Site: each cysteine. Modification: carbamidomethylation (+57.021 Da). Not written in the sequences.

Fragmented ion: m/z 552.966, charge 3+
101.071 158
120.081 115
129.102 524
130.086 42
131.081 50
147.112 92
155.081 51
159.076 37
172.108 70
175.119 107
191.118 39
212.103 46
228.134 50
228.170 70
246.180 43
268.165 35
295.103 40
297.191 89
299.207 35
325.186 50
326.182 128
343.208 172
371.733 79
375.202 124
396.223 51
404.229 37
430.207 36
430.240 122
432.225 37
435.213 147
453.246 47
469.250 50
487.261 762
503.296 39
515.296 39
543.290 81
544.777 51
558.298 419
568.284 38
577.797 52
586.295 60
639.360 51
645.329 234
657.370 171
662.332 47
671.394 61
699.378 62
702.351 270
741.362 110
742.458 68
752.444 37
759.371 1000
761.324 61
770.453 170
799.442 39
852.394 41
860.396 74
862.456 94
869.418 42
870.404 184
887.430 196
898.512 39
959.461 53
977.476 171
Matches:
  VKAFGPGLQGGSAGSPAR [98%]
Mods: none; Chemical formula: C72H117N23O22; Calculated monoisotopic mass: 1655.8744 Da; Backbone bonds with an ion: 13 of 17; Protein match: Filamin-A (FLNA, P21333); Location: 1070-1087; Species: Homo sapiens; Precursor neutral mass: 1655.876 Da; Order not fixed by the main ion series: V1-K2, F4-G5, P6-G7, P16-A17
Peak annotations:
759.371,y9
487.261,y5
558.298,y6
702.351,y8
645.329,y7
887.430,y10
870.404,y10-NH3
343.208,y3
657.370,b7
770.453,b8
101.071,Imm-Q
435.213,y10-H2O^2
326.182,y3-NH3
430.240,y4
120.081,Imm-F
741.362,y9-H2O
175.119,y1
172.108,y3^2
228.170,b2
742.458,a8
577.797,y13^2
155.081,internal GP
396.223,internal PGLQ
639.360,b7-H2O
469.250,y5-H2O
325.186,internal GPGL
131.081,internal SA-CO
453.246,internal PGLQG
212.103,internal GPG
869.418,y10-H2O
503.296,b5
898.512,b9
159.076,internal SA
752.444,b8-H2O
404.229,internal KAFG
299.207,b3
268.165,internal PGL

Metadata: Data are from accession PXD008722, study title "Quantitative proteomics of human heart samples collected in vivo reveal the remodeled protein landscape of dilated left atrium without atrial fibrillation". The sample comes from Homo sapiens. The sample: material: right atrium biopsy; clinical group: mitral valve regurgitation; fraction: 11. Protein digestion was performed with trypsin. The mass spectrometer used was Q Exactive, with HCD as the fragmentation method.